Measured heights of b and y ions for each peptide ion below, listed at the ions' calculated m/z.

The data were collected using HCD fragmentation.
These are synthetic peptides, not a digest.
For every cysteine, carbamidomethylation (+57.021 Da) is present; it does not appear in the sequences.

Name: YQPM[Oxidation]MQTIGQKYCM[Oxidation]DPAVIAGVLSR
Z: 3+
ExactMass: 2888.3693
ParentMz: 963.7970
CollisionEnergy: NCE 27
mz: [175.119, 292.129, 375.235, 474.303, 491.806, 531.325, 602.362, 715.446, 814.515, 848.431, 885.552, 940.971, 982.604, 997.514, 1048.037, 1097.631, 1112.067, 1177.587, 1244.667, 1251.105, 1299.631, 1404.697, 1567.761]
I: [71, 643, 71, 48, 71, 143, 286, 357, 119, 95, 48, 405, 857, 143, 190, 119, 95, 333, 48, 71, 1000, 71, 71]
label: ["y1", "b2", "y3", "y4", "y10++", "y5", "y6", "y7", "y8", "y15++", "y9", "y17++", "y10", "y18++", "y19++", "y11", "y20++", "y21++", "y12", "y22++", "y23++", "y13", "y14"]

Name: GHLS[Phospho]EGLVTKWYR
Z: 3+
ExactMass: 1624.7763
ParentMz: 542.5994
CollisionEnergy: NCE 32
mz: [175.119, 195.088, 308.172, 326.682, 338.182, 377.206, 426.740, 483.282, 511.793, 524.262, 576.314, 604.213, 652.357, 661.234, 753.404, 774.318, 852.473, 873.387, 1022.578]
I: [230, 710, 170, 80, 130, 200, 150, 60, 120, 890, 60, 40, 460, 230, 1000, 230, 340, 70, 40]
label: ["y1", "b2", "b3", "y4++", "y2", "y5++", "y6++", "y7++", "y8++", "y3", "y9++", "b5", "y4", "b6", "y5", "b7", "y6", "b8", "y8"]

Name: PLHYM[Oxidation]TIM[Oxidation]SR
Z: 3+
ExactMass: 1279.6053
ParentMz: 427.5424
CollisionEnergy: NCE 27
mz: [174.605, 175.119, 211.144, 256.137, 261.639, 262.151, 312.163, 329.655, 348.203, 380.178, 385.680, 409.186, 436.720, 467.212, 511.266, 522.270, 535.742, 592.284, 623.318, 658.302, 759.349, 770.354, 933.417]
I: [20, 70, 40, 100, 40, 210, 30, 300, 330, 190, 10, 1000, 30, 50, 210, 320, 150, 220, 360, 110, 220, 50, 70]
label: ["b3++", "y1", "b2", "b4++", "y4++", "y2", "y5++", "b5++", "b3", "b6++", "y6++", "y3", "b7++", "y7++", "b4", "y4", "y8++", "y9++", "y5", "b5", "b6", "y6", "y7"]

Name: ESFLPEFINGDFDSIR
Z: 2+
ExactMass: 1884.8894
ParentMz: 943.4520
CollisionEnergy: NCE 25
mz: [175.119, 217.082, 288.203, 364.150, 375.235, 477.234, 490.262, 574.287, 637.330, 703.330, 705.338, 752.357, 761.880, 809.379, 835.415, 850.398, 923.422, 963.482, 1036.506, 1183.574, 1312.617, 1409.670, 1522.754]
I: [30, 30, 10, 590, 40, 210, 20, 10, 40, 30, 1000, 20, 180, 120, 20, 50, 260, 50, 160, 110, 50, 860, 20]
label: ["y1", "b2", "y2", "b3", "y3", "b4", "y4", "b5", "y5", "b6", "y12++", "y6", "y13++", "y7", "y14++", "b7", "y8", "b8", "y9", "y10", "y11", "y12", "y13"]

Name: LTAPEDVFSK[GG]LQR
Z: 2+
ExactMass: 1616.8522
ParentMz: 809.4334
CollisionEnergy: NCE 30
mz: [175.119, 215.139, 303.178, 416.262, 553.801, 618.323, 658.348, 658.399, 666.849, 702.367, 726.367, 745.432, 752.891, 892.500, 991.568, 1106.595, 1235.638, 1315.689, 1332.691, 1403.728]
I: [60, 40, 50, 60, 10, 20, 30, 40, 1000, 300, 10, 200, 30, 350, 120, 180, 80, 10, 250, 50]
label: ["y1", "b2", "y2", "y3", "y8++", "y9++", "b11++", "y4", "y10++", "y11++", "b7", "y5", "y12++", "y6", "y7", "y8", "y9", "b11", "y10", "y11"]

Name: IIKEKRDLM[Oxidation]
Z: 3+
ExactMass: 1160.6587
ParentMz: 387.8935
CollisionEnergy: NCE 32
mz: [166.053, 227.175, 279.137, 404.205, 442.272, 468.253, 524.795, 550.265, 678.360, 807.403, 883.536, 935.498]
I: [483, 77, 154, 66, 132, 1000, 571, 110, 461, 1000, 55, 132]
label: ["y1", "b2", "y2", "y6++", "b7++", "y7++", "y8++", "y4", "y5", "y6", "b7", "y7"]

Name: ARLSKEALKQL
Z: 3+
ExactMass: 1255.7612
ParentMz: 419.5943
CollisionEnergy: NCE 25
mz: [132.102, 228.146, 251.173, 260.160, 278.682, 286.692, 341.230, 343.203, 351.213, 378.722, 388.255, 415.261, 428.262, 435.264, 499.311, 501.340, 515.319, 556.357, 563.341, 685.399, 701.419, 756.436, 869.520, 997.615]
I: [270, 60, 10, 140, 100, 20, 70, 710, 30, 300, 220, 40, 450, 230, 1000, 220, 30, 650, 800, 80, 170, 40, 150, 20]
label: ["y1", "b2", "y4++", "y2", "b5++", "y5++", "b3", "b6++", "y6++", "b7++", "y3", "y7++", "b4", "b8++", "b9++", "y4", "y9++", "b5", "b10++", "b6", "y6", "b7", "b8", "b9"]

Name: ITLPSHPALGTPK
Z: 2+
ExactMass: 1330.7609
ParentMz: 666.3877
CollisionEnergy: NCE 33
mz: [147.113, 215.139, 244.166, 342.208, 345.213, 402.235, 410.737, 454.253, 494.285, 502.780, 515.319, 559.322, 586.356, 609.846, 649.367, 683.409, 817.457, 820.468, 907.500, 930.541, 987.562, 1004.552, 1088.610, 1117.636, 1218.684]
I: [80, 530, 540, 20, 50, 70, 210, 80, 140, 1000, 60, 310, 40, 50, 50, 820, 30, 100, 130, 20, 80, 850, 70, 90, 30]
label: ["y1", "b2", "y2", "y7++", "y3", "y4", "y8++", "y9++", "b10++", "y10++", "y5", "y11++", "y6", "y12++", "b6", "y7", "b8", "y8", "y9", "b9", "b10", "y10", "b11", "y11", "y12"]

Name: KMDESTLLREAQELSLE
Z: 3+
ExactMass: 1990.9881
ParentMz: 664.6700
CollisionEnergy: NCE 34
mz: [148.060, 260.143, 261.145, 348.177, 375.170, 461.261, 504.212, 537.784, 602.306, 637.824, 692.292, 701.853, 766.375, 805.376, 809.420, 822.917, 866.433, 866.934, 922.975, 1274.641]
I: [1000, 30, 450, 70, 80, 10, 30, 30, 40, 120, 30, 310, 790, 60, 120, 230, 250, 220, 40, 30]
label: ["y1", "b2", "y2", "y3", "b3", "y4", "b4", "b9++", "b10++", "b11++", "b6", "b12++", "b13++", "b7", "y14++", "b14++", "b15++", "y15++", "b16++", "b11"]

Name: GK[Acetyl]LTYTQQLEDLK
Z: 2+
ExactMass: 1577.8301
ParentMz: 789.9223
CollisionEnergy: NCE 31
mz: [147.113, 228.134, 260.197, 341.218, 375.224, 442.266, 504.266, 617.350, 745.409, 873.468, 974.515, 1137.579, 1238.626, 1351.710]
I: [70, 1000, 120, 220, 80, 70, 110, 140, 100, 90, 370, 360, 600, 340]
label: ["y1", "b2", "y2", "b3", "y3", "b4", "y4", "y5", "y6", "y7", "y8", "y9", "y10", "y11"]

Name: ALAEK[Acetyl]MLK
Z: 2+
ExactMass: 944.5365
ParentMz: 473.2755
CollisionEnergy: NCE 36
mz: [147.113, 185.128, 256.166, 260.197, 391.237, 555.314, 561.343, 690.385, 761.423, 874.507]
I: [420, 450, 40, 240, 250, 10, 330, 240, 1000, 50]
label: ["y1", "b2", "b3", "y2", "y3", "b5", "y4", "y5", "y6", "y7"]

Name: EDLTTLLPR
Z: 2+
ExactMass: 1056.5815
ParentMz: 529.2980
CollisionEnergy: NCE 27
mz: [175.119, 245.077, 272.172, 300.197, 350.721, 358.161, 385.256, 407.263, 459.209, 498.340, 560.256, 599.388, 673.340, 700.435, 813.519, 928.546]
I: [50, 400, 520, 20, 40, 120, 560, 20, 60, 560, 20, 1000, 20, 840, 270, 50]
label: ["y1", "b2", "y2", "y5++", "y6++", "b3", "y3", "y7++", "b4", "y4", "b5", "y5", "b6", "y6", "y7", "y8"]

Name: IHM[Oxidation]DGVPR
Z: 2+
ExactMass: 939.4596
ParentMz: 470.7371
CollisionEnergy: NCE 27
mz: [175.119, 251.150, 272.172, 398.186, 414.195, 428.262, 513.213, 543.289, 669.302, 690.324, 827.383]
I: [30, 510, 90, 60, 1000, 130, 40, 180, 60, 650, 20]
label: ["y1", "b2", "y2", "b3", "y7++", "y4", "b4", "y5", "b6", "y6", "y7"]